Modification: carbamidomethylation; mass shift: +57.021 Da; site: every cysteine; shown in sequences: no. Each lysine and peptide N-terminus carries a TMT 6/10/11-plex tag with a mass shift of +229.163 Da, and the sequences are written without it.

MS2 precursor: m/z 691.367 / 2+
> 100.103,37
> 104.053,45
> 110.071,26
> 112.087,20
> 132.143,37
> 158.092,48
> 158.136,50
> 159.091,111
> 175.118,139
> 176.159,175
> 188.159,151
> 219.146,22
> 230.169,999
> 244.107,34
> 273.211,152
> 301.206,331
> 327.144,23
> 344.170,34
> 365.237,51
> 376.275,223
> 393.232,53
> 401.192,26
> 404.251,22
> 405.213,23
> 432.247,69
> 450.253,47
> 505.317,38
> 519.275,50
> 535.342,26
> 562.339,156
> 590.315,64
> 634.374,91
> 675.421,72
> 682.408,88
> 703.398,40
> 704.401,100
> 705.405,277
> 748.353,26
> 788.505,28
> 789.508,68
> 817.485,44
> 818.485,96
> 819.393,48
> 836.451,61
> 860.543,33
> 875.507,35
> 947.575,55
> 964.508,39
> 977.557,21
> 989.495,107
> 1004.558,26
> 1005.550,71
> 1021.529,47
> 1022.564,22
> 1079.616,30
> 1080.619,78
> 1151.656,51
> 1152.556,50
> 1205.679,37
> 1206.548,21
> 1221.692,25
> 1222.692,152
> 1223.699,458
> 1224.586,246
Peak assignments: 175.118 [y1 +R]; 748.353 [y6]; 819.393 [y7 +A]; 989.495 [y9 +GL]; 393.232 [b1 +Y]; 450.253 [b2 +G]; 634.374 [b4 +LA]; 705.405 [b5 +A]; 836.451 [b6 +M]; 964.508 [b7 +Q]; 1021.529 [b8 +G]; 158.092 [y1-NH3]; 344.170 [y2-NH3]; 401.192 [y3-NH3]; 432.247 [b2-H2O]; 365.237 [a1]; 535.342 [a3]; 104.053 [imm M]; 112.087 [imm R-NH3]; 159.091 [imm W]; 230.169 [whole tag]
Top hit: YGLAAMQGWR
Confidence: high, 99%
Modified residues: only the fixed ones; Formula: C60[13C]4H97N16[15N]O15S; Calculated mass: 1380.7175 Da; Matched intensity: 40%; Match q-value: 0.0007; Protein: PPM-type phosphatase domain-containing protein (NEMVEDRAFT_v1g213347, A7SJS2); Measured neutral mass: 1380.719 Da; Order not shown by the fragments: none

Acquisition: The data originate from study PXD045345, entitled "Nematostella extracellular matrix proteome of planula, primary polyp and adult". The sample derives from Nematostella vectensis. Digestion of the proteins employed trypsin. Tandem mass spectra were obtained on Q Exactive.